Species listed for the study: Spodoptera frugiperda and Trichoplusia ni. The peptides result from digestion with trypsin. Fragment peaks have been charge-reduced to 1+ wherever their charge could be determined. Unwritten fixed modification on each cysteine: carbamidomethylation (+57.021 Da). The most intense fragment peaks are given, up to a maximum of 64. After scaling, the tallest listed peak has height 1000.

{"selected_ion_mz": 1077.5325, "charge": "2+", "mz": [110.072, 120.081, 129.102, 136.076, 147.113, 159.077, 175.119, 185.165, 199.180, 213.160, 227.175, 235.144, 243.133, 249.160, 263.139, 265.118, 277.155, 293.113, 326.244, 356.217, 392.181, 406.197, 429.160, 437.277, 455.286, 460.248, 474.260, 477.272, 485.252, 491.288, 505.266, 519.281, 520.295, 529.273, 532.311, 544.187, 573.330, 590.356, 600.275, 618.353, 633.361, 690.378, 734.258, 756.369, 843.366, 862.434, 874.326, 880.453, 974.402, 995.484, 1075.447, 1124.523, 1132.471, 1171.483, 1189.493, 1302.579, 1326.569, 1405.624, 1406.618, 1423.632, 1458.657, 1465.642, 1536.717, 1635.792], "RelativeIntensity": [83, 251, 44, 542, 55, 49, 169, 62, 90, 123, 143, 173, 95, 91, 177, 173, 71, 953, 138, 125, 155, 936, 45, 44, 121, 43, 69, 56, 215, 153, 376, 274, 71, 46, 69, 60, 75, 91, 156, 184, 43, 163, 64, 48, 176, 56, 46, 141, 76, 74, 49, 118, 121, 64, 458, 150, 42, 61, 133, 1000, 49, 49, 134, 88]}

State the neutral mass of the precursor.
2153.050 Da [(m/z − 1.00728) × 2].

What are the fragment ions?
y1+ +K = 147.11, y5+ = 532.31, y6+ +T = 633.36, y7+ +G = 690.38, y8+ +W[Trp->Kynurenin] = 880.45, y9+ +D = 995.48, y10+ +E = 1124.52, y13+ +PSD = 1423.63, y14+ +I = 1536.72, y15+ +V = 1635.79, b2+ +YE = 293.11, b3+ +L = 406.20, b4+ +I = 519.28, b5+ +V = 618.35, y1-H2O+ = 129.10, y8-H2O+ = 862.43, y13-H2O+ = 1405.62, y13-NH3+ = 1406.62, a2+ = 265.12, a4+ = 491.29, a5+ = 590.36, int(GT) = 159.08, int(IV-CO) = 185.17, int(LI-CO) = 199.18, int(IV) = 213.16, int(LI) = 227.18, int(EL) = 243.13, int(LIV) = 326.24, int(ELI) = 356.22, int(PSDE) = 429.16, int(ELIV) = 455.29, int(PSDED) = 544.19, Imm-Y = 136.08

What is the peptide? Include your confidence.
YELIVIPSDEDW[Trp->Kynurenin]GTANSLK [good, 90%]